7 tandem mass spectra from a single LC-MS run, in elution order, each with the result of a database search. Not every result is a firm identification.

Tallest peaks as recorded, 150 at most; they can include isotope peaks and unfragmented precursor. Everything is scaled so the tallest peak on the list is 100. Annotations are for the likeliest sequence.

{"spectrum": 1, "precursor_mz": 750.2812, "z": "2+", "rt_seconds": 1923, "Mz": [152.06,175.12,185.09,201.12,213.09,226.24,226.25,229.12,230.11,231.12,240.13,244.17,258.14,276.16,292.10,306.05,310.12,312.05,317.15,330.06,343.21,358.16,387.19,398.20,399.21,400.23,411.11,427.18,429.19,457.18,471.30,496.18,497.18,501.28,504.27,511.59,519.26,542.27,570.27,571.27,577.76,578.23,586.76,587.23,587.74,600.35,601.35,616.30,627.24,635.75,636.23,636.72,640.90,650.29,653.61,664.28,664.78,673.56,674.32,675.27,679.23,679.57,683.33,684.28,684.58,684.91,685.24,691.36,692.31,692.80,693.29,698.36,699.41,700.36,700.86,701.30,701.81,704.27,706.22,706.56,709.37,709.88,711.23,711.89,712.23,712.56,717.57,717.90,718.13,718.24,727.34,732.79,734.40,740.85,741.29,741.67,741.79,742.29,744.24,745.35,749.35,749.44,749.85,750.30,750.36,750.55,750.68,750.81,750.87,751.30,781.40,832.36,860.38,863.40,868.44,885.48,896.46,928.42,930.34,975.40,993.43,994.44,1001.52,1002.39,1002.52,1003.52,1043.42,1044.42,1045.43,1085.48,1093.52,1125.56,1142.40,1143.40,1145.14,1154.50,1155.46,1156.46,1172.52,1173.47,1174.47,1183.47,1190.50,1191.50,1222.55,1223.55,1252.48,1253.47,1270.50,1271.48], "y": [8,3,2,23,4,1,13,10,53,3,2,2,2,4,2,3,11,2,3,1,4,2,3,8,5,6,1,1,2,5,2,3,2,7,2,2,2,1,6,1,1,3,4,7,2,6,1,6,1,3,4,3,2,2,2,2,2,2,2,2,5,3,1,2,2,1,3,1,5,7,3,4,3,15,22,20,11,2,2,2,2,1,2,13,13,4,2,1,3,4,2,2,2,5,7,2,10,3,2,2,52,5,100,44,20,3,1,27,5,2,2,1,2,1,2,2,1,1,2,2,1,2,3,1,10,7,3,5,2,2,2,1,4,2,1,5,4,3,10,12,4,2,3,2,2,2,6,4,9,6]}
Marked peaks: 201.12 (a(2)); 1173.47 (y(11)-H3PO4); 229.12 (b(2)); 501.28 (y(5)); 587.23 (y(11)-H3PO4^2+); 616.30 (y(6)); 400.23 (y(4)); 1044.42 (y(10)-H3PO4); 1142.40 (y(10)); 1174.47 (y(11)-H3PO4 13C); 343.21 (y(3)); 636.23 (y(11)^2+); 175.12 (y(1)); 975.40 (y(9)); 860.38 (y(8)); 1143.40 (y(10) 13C); 587.74 (y(11)-H3PO4^2+ 13C); 358.16 (b(3)); 1045.43 (y(10)-H3PO4 13C); 745.35 (y(7)); 727.34 (y(7)-H2O); 427.18 (b(4)-H3PO4)
Best match: DIES(+79.97)DDEDTGPAR
Confidence: 0.99
Neutral mass: 1498.548 Da
Residues the ladder does not order: D1-I2, P11-A12

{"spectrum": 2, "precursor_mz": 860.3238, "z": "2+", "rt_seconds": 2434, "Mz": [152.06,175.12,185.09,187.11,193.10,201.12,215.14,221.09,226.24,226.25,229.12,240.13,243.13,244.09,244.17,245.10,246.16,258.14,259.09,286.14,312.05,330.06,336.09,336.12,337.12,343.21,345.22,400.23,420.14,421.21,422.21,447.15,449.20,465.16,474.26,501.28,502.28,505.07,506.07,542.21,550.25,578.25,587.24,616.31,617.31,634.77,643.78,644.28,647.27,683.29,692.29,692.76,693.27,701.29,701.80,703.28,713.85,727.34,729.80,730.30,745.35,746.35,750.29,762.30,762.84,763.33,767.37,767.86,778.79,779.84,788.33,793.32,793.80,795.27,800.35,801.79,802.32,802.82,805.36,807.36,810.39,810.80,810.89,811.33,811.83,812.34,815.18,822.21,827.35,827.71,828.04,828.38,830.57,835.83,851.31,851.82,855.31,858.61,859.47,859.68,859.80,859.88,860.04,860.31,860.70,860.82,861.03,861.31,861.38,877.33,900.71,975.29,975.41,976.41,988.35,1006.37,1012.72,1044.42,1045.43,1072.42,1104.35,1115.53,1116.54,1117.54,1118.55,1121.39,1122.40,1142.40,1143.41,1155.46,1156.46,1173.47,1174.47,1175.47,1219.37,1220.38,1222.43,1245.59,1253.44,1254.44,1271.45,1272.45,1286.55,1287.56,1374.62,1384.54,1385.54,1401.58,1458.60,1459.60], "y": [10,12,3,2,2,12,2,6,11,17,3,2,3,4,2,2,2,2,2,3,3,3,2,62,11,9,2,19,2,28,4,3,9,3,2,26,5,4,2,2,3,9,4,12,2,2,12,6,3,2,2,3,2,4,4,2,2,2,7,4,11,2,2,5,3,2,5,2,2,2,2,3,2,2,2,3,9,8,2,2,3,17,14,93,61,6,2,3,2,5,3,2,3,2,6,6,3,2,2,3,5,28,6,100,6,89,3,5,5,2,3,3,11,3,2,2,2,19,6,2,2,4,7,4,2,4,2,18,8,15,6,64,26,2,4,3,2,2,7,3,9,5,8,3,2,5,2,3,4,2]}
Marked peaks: 811.33 (prec-H3PO4^2+); 1173.47 (y(11)-H3PO4); 336.12 (b(3)); 811.83 (prec-H3PO4^2+ 13C); 421.21 (a(4)); 1174.47 (y(11)-H3PO4 13C); 501.28 (y(5)); 400.23 (y(4)); 1044.42 (y(10)-H3PO4); 1142.40 (y(10)); 175.12 (y(1)); 201.12 (internal-DI-CO); 616.31 (y(6)); 643.78 (y(12)-H3PO4^2+); 975.41 (y(9)); 745.35 (y(7)); 337.12 (b(3) 13C); 343.21 (y(3)); 1271.45 (y(11)); 449.20 (b(4)); 578.25 (b(5)); 1143.41 (y(10) 13C); 1286.55 (y(12)-H3PO4); 729.80 (y(14)-H3PO4^2+); 1253.44 (y(11)-H2O); 812.34 (prec-H3PO4^2+ 13C2); 221.09 (b(2)); 644.28 (y(12)-H3PO4^2+ 13C); 1045.43 (y(10)-H3PO4 13C); 762.30 (b(7)-H3PO4); 1272.45 (y(11) 13C); 502.28 (y(5) 13C); 1219.37 (b(10)); 422.21 (a(4) 13C); 1458.60 (y(14)-H3PO4); 1121.39 (b(10)-H3PO4); 701.80 (y(13)-H3PO4^2+ 13C); 701.29 (y(13)-H3PO4^2+); 730.30 (y(14)-H3PO4^2+ 13C); 587.24 (y(11)-H3PO4^2+); 286.14 (internal-GDI); 1254.44 (y(11)-H2O 13C); 647.27 (b(6)-H3PO4); 550.25 (a(5)); 229.12 (internal-DI); 1287.56 (y(12)-H3PO4 13C); 976.41 (y(9) 13C); 975.29 (b(8)); 243.13 (internal-IE); 1401.58 (y(13)-H3PO4); 692.76 (y(12)^2+); 1220.38 (b(10) 13C); 1006.37 (b(9)-H3PO4); 746.35 (y(7) 13C); 1459.60 (y(14)-H3PO4 13C); 193.10 (a(2)); 215.14 (internal-IE-CO); 1104.35 (b(9)); 778.79 (y(14)^2+); 727.34 (y(7)-H2O); 246.16 (y(2)); 1175.47 (y(11)-H3PO4 13C2); 617.31 (y(6) 13C); 1122.40 (b(10)-H3PO4 13C)
Best match: YGDIES(+79.97)DDEDTGPAR
Confidence: 0.99
Neutral mass: 1718.633 Da
Residues the ladder does not order: none

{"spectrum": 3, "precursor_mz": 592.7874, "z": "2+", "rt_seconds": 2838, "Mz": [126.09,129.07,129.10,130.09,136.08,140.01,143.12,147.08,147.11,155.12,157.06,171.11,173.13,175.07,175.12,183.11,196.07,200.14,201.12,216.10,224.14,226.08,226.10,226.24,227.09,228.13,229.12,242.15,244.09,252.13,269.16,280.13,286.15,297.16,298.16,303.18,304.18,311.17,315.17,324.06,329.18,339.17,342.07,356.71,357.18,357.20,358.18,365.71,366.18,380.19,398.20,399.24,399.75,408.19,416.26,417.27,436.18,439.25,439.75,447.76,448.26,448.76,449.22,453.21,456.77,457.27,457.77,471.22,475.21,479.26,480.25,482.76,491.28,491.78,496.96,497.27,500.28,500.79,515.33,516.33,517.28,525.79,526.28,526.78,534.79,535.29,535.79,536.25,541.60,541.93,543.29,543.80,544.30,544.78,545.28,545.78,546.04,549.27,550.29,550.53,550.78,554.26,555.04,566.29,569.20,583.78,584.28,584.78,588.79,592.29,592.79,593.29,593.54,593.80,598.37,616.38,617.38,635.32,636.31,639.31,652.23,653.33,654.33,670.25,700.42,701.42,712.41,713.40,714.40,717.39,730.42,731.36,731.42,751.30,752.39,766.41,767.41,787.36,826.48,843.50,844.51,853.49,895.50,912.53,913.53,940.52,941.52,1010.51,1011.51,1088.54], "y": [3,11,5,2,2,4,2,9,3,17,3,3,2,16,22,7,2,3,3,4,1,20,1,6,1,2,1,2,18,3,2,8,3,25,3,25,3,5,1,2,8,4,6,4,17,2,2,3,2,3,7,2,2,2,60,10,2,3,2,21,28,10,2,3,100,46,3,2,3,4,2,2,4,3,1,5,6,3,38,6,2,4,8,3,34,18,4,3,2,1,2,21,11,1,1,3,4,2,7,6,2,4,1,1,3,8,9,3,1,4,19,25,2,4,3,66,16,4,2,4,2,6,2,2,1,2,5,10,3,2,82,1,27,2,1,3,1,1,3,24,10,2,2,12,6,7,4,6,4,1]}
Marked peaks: 456.77 (y(8)-H3PO4^2+); 730.42 (y(6)); 616.38 (y(5)); 416.26 (y(3)); 457.27 (y(8)-H3PO4^2+ 13C); 515.33 (y(4)); 731.42 (y(6) 13C); 303.18 (y(2)); 297.16 (internal-NTV-H2O); 593.29 (prec^2+ 13C); 843.50 (y(7)); 175.12 (y(1)); 543.80 (prec-H3PO4^2+); 592.79 (prec^2+); 244.09 (b(3)-H3PO4); 357.18 (b(4)-H3PO4); 617.38 (y(5) 13C); 175.07 (b(2)); 912.53 (y(8)-H3PO4); 544.30 (prec-H3PO4^2+ 13C); 417.27 (y(3) 13C); 844.51 (y(7) 13C); 713.40 (y(6)-NH3); 147.08 (a(2)); 584.28 (prec-NH3^2+); 583.78 (prec-H2O^2+); 329.18 (internal-LNT); 183.11 (internal-TV-H2O); 500.28 (y(9)-H3PO4^2+); 1010.51 (y(8)); 516.33 (y(4) 13C); 913.53 (y(8)-H3PO4 13C); 342.07 (b(3)); 712.41 (y(6)-H2O); 311.17 (internal-LNT-H2O); 216.10 (internal-NT); 593.80 (prec^2+ 13C2); 356.71 (y(6)-H2O^2+); 1011.51 (y(8) 13C); 598.37 (y(5)-H2O); 714.40 (y(6)-NH3 13C); 201.12 (internal-TV); 286.15 (y(2)-NH3); 457.77 (y(8)-H3PO4^2+ 13C2); 365.71 (y(6)^2+); 826.48 (y(7)-NH3); 200.14 (internal-LN-CO); 500.79 (y(9)-H3PO4^2+ 13C); 298.16 (internal-NTV-H2O 13C); 157.06 (b(2)-H2O); 304.18 (y(2) 13C); 584.78 (prec-NH3^2+ 13C); 569.20 (b(5)); 228.13 (internal-LN); 357.20 (y(6)-NH3^2+); 471.22 (b(5)-H3PO4); 399.24 (y(3)-NH3); 549.27 (y(9)^2+); 173.13 (internal-TV-CO); 652.23 (b(6)-H2O); 751.30 (b(7)-H2O); 358.18 (b(4)-H3PO4 13C); 242.15 (internal-IQ); 324.06 (b(3)-H2O); 670.25 (b(6)); 315.17 (internal-NTV)
Best match: SSS(+79.97)LNTVIQR
Confidence: 0.99
Neutral mass: 1183.560 Da
Residues the ladder does not order: none

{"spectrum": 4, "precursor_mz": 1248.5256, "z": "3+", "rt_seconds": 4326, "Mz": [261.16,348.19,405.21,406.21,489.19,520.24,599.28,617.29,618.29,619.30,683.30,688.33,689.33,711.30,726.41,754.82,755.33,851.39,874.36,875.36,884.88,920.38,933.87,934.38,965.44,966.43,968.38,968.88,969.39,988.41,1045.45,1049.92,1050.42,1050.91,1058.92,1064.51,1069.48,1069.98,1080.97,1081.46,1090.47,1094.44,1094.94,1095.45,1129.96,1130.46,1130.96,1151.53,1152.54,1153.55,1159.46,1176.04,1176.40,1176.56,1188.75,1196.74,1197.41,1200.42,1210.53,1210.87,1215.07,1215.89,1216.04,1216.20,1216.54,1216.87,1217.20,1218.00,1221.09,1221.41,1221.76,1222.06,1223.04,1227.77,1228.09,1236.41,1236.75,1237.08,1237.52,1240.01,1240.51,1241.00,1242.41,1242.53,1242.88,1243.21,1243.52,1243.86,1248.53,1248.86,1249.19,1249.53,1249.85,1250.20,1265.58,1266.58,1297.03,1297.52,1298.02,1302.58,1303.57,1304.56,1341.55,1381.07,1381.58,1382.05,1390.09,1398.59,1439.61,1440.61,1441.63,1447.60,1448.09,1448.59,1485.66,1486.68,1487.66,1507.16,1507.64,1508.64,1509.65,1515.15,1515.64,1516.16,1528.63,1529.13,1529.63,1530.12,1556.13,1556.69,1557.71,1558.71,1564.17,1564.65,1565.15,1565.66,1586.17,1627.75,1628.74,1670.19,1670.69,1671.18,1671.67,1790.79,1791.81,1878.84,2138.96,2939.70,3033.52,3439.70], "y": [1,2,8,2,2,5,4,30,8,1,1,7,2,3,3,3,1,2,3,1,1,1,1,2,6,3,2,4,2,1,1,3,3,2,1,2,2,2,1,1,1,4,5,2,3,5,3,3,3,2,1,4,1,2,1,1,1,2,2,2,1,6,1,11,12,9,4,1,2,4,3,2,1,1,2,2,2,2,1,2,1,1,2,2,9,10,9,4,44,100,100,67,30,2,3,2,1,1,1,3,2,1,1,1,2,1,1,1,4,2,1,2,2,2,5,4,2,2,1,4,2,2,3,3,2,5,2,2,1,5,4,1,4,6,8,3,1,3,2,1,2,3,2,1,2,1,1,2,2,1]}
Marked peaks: 1249.19 (prec^3+ 13C2); 1248.86 (prec^3+ 13C); 1249.53 (prec^3+ 13C3); 1248.53 (prec^3+); 617.29 (y(7)); 405.21 (y(5)); 618.29 (y(7) 13C); 688.33 (y(8)); 965.44 (y(10)); 1130.46 (b(19)^2+ 13C); 1485.66 (y(15)); 1529.13 (b(26)^2+ 13C); 1094.94 (b(18)^2+ 13C); 520.24 (y(6)); 1556.69 (y(16)); 1094.44 (b(18)^2+); 1439.61 (b(12)); 599.28 (y(7)-H2O); 1508.64 (b(13)-H3PO4); 1564.17 (b(27)^2+); 968.88 (b(16)-NH3^2+); 1302.58 (b(11)); 1515.64 (b(27)-H3PO4^2+ 13C); 1050.42 (b(17)-H2O^2+ 13C); 1129.96 (b(19)^2+); 1151.53 (y(12)); 711.30 (b(6)); 1152.54 (y(12) 13C); 754.82 (b(13)-H3PO4^2+); 1265.58 (y(13)); 874.36 (b(7)); 1671.18 (b(29)^2+ 13C2); 1130.96 (b(19)^2+ 13C2); 966.43 (y(10) 13C); 1049.92 (b(17)-H2O^2+); 1627.75 (y(17)); 1095.45 (b(18)^2+ 13C2); 851.39 (y(9)); 1670.69 (b(29)^2+ 13C); 1509.65 (b(13)-H3PO4 13C); 968.38 (b(16)-H2O^2+); 1440.61 (b(12) 13C); 1528.63 (b(26)^2+); 1529.63 (b(26)^2+ 13C2); 1240.01 (b(21)^2+); 1515.15 (b(27)-H3PO4^2+); 1222.06 (y(24)-H3PO4^2+); 689.33 (y(8) 13C); 1242.53 (prec-H2O^3+); 1671.67 (b(29)^2+ 13C3); 969.39 (b(16)-NH3^2+ 13C); 406.21 (y(5) 13C); 1069.48 (y(21)^2+); 1791.81 (y(18) 13C); 1064.51 (y(11)); 1266.58 (y(13) 13C); 1153.55 (y(12) 13C2); 934.38 (b(15)^2+ 13C); 1069.98 (y(21)^2+ 13C); 1381.58 (b(24)-H2O^2+ 13C); 348.19 (y(4)); 1050.91 (b(17)-H2O^2+ 13C2); 1381.07 (b(24)-H2O^2+); 619.30 (y(7) 13C2); 1058.92 (b(17)^2+); 1081.46 (b(19)-H3PO4^2+ 13C); 1790.79 (y(18)); 1297.03 (b(22)^2+); 933.87 (b(15)^2+); 683.30 (a(6)); 1390.09 (b(24)^2+); 261.16 (y(3)); 1045.45 (b(18)-H3PO4^2+); 755.33 (b(13)-H3PO4^2+ 13C); 1670.19 (b(29)^2+); 1240.51 (b(21)^2+ 13C); 1080.97 (b(19)-H3PO4^2+); 875.36 (b(7) 13C); 884.88 (b(15)-H3PO4^2+)
Best match: LTEDDHYSQNVHS(+79.97)PYSYAAGYNSVNYAPN(+0.98)GSGGK
Confidence: 0.90
Protein match: Protein BTR1 (BTR1, Q9LZ82)
Neutral mass: 3742.555 Da
Residues the ladder does not order: L1-H6, S8-V11, P14-Y15, G20-Y21, G32-K34

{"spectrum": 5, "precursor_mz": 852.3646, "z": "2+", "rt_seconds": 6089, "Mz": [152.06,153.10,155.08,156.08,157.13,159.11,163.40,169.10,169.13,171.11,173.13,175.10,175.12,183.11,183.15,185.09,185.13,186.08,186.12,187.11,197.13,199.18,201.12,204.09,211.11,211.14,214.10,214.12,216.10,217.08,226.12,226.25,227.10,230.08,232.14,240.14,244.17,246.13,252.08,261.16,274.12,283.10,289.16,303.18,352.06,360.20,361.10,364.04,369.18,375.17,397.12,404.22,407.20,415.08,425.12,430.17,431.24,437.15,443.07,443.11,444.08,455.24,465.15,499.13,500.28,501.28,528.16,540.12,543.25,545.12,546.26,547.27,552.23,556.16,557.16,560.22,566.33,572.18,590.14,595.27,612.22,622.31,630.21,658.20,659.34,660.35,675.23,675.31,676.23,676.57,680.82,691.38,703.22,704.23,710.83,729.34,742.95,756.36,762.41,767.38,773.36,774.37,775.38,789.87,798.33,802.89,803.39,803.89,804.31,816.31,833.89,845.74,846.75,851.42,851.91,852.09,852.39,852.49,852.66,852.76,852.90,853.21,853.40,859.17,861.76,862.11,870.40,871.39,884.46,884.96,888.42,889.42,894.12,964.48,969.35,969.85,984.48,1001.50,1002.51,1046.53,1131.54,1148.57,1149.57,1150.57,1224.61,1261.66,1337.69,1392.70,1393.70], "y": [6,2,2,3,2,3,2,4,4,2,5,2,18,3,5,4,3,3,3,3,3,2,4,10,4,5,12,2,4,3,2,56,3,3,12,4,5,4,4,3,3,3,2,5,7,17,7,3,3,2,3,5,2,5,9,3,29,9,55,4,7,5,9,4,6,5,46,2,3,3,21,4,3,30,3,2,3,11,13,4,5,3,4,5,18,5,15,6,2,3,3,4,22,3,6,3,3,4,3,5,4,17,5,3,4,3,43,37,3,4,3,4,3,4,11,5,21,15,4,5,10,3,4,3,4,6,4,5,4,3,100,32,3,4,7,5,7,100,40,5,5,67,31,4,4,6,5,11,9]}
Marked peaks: 888.42 (y(9)); 1001.50 (y(10)); 1148.57 (y(11)); 443.07 (b(3)); 528.16 (a(4)); 1002.51 (y(10) 13C); 889.42 (y(9) 13C); 1149.57 (y(11) 13C); 556.16 (b(4)); 431.24 (y(5)); 703.22 (b(5)); 546.26 (y(6)); 175.12 (y(1)); 659.34 (y(7)); 360.20 (y(4)); 774.37 (y(8)); 675.23 (a(5)); 232.14 (y(2)); 572.18 (internal-C(+47.98)C(+57.02)LF); 425.12 (internal-C(+47.98)C(+57.02)L); 444.08 (b(3) 13C); 984.48 (y(10)-NH3); 1261.66 (y(12)); 871.39 (y(9)-NH3); 775.38 (y(8) 13C); 303.18 (y(3)); 415.08 (a(3)); 1131.54 (y(11)-NH3); 660.35 (y(7) 13C); 816.31 (b(6)); 1150.57 (y(11) 13C2); 246.13 (internal-C(+57.02)L-CO); 756.36 (y(8)-H2O); 870.40 (y(9)-H2O); 547.27 (y(6) 13C); 274.12 (internal-C(+57.02)L); 704.23 (b(5) 13C); 557.16 (b(4) 13C); 261.16 (internal-LF); 230.08 (internal-ND); 676.23 (a(5) 13C)
Best match: MC(+47.98)C(+57.02)LFINDLDAGAGR
Confidence: 0.90
Neutral mass: 1702.715 Da
Residues the ladder does not order: M1-C3

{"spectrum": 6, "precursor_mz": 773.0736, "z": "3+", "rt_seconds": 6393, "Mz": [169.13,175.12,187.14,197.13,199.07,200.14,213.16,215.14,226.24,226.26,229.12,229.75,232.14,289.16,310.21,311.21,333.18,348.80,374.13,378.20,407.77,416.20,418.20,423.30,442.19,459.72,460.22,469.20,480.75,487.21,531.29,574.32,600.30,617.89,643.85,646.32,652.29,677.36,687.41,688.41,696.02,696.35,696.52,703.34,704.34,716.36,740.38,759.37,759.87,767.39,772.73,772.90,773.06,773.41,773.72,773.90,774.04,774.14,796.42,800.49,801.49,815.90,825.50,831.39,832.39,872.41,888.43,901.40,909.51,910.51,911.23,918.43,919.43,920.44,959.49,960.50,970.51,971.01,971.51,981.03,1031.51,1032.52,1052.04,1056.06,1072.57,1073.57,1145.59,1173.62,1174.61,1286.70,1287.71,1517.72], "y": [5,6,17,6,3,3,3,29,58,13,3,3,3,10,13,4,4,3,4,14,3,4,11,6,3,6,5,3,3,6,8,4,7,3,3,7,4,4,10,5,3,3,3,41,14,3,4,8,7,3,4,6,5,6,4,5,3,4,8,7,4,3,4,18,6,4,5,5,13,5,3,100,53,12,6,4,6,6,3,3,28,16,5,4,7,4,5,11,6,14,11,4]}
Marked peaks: 918.43 (y(9)); 919.43 (y(9) 13C); 703.34 (y(7)); 215.14 (b(2)); 1031.51 (y(10)); 831.39 (y(8)); 187.14 (a(2)); 1032.52 (y(10) 13C); 378.20 (b(3)); 704.34 (y(7) 13C); 1286.70 (b(12)); 310.21 (internal-PVL); 920.44 (y(9) 13C2); 1173.62 (b(11)); 1287.71 (b(12) 13C); 418.20 (y(4)); 289.16 (y(3)); 687.41 (b(6)); 531.29 (y(5)); 759.37 (y(15)^2+); 759.87 (y(15)^2+ 13C); 646.32 (y(6)); 800.49 (b(7)); 970.51 (y(19)^2+); 423.30 (internal-PVLL); 459.72 (y(9)^2+); 832.39 (y(8) 13C); 175.12 (y(1)); 197.13 (b(2)-H2O); 971.01 (y(19)^2+ 13C); 460.22 (y(9)^2+ 13C); 1052.04 (y(20)^2+); 688.41 (b(6) 13C); 901.40 (y(9)-NH3); 374.13 (internal-SN(+0.98)GN); 1517.72 (y(15)); 801.49 (b(7) 13C); 311.21 (internal-PVL 13C); 416.20 (y(8)^2+); 574.32 (b(5)); 767.39 (prec-NH3^3+); 815.90 (y(16)^2+); 971.51 (y(19)^2+ 13C2); 213.16 (internal-VL); 229.12 (internal-DI); 232.14 (y(2))
Best match: TLYPVLLSN(+0.98)GNLISQGDIEGGR
Confidence: 0.80
Alternatives: TLYPVLLSNGN(+0.98)LISQGDIEGGR (0.10)
Neutral mass: 2316.199 Da

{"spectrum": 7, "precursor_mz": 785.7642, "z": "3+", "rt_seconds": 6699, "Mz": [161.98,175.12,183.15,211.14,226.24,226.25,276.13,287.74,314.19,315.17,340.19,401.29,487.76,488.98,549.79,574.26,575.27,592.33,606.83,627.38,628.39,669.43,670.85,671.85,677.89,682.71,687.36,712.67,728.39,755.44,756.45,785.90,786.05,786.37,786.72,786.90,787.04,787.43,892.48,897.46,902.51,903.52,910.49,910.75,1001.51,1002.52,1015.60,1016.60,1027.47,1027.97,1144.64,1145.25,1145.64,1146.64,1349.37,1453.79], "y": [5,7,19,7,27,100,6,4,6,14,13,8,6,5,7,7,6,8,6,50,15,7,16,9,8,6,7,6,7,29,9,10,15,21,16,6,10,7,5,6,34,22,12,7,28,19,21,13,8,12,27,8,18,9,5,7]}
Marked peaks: 627.38 (y(5)); 902.51 (y(7)); 755.44 (y(6)); 1001.51 (b(10)); 1144.64 (y(9)); 903.52 (y(7) 13C); 1015.60 (y(8)); 183.15 (internal-PI-CO); 1002.52 (b(10) 13C); 1145.64 (y(9) 13C); 670.85 (b(13)^2+); 628.39 (y(5) 13C); 315.17 (b(4)); 340.19 (internal-PIE); 1016.60 (y(8) 13C); 1146.64 (y(9) 13C2); 756.45 (y(6) 13C); 677.89 (y(11)^2+); 401.29 (y(3)); 669.43 (b(7)); 549.79 (b(11)^2+); 175.12 (y(1)); 211.14 (internal-PI); 314.19 (y(5)^2+); 276.13 (internal-FQ)
Best match: GSGLIKLN(+0.98)GC(+57.02)PIELFQPEILR
Confidence: 0.95
Neutral mass: 2354.271 Da
Residues the ladder does not order: G1-L4, I5-L7, N8-C10, P17-E18

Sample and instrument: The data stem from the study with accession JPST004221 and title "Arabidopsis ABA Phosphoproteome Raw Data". The sample was obtained from Arabidopsis thaliana. Experimental condition: strain: Col-0; genotype: wild type; material: shoot; treatment: abscisic acid (ABA); dose: 50 µM; time: 90 min; extract: phosphopeptide enrichment (HAMMOC). Peptides were produced with trypsin as the protease. Fragmentation was carried out by HCD, with Q Exactive as the instrument.